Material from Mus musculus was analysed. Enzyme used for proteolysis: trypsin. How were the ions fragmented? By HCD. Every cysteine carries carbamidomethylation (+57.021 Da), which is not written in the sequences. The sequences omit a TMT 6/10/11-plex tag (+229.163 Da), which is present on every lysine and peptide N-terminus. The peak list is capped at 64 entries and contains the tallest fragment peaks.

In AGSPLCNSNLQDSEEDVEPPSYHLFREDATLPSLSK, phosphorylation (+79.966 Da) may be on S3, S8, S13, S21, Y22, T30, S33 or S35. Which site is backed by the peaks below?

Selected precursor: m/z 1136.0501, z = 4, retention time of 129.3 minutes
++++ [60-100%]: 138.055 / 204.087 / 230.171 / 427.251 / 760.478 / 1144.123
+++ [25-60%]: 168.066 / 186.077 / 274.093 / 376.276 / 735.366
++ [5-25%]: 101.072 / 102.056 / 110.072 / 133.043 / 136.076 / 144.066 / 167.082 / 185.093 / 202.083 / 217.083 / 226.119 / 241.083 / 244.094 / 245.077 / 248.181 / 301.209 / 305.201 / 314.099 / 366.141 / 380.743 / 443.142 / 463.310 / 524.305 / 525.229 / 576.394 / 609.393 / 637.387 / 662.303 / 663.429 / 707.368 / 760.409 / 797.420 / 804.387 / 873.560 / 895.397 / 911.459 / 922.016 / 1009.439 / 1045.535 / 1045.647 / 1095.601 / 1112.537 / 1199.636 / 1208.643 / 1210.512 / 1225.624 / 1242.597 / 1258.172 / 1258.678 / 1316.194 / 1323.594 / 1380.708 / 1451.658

Compatible with b3 at 525.229, b5 at 735.366 and b6 at 895.397: S3. Not compatible: S8. The evidence from b5 at 735.366, b6 at 895.397 and b10 at 1323.594 fits S3 and not S13. The signal assigned to b5 at 735.366, y18^2+ at 1144.123 and y19^2+ at 1208.643 is compatible with S3 and not with S21. The peptide is AGS(ph)PLCNSNLQDSEEDVEPPSYHLFREDATLPSLSK; the site is S3.

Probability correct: 0.99
Peak identities:
* 376.28 = y1
* 463.31 = y2
* 576.39 = y3
* 663.43 = y4
* 760.48 = y5
* 380.74 = y5^2+
* 873.56 = y6
* 1045.65 = y8
* 922.02 = y14^2+
* 1095.60 = y17^2+
* 1144.12 = y18^2+
* 1208.64 = y19^2+
* 1258.17 = y20^2+
* 301.21 = b1
* 525.23 = b3
* 735.37 = b5
* 895.40 = b6
* 1009.44 = b7
* 1210.51 = b9
* 1323.59 = b10
* 1451.66 = b11
* 1199.64 = y19-18^2+
* 427.25 = b3-98
* 524.31 = b4-98
* 637.39 = b5-98
* 797.42 = b6-98
* 911.46 = b7-98
* 1112.54 = b9-98
* 1225.62 = b10-98
* 707.37 = a5
* 167.08 = internal-PS-18
* 185.09 = internal-PS
* 202.08 = internal-NS
* 217.08 = internal-SE
* 244.09 = internal-QD
* 245.08 = internal-ED
* 101.07 = Q immonium
* 102.06 = E immonium
* 110.07 = H immonium
* 133.04 = C(cam) immonium
* 136.08 = Y immonium
* 230.17 = tag ion
* 1258.68 = y20^2+ isotope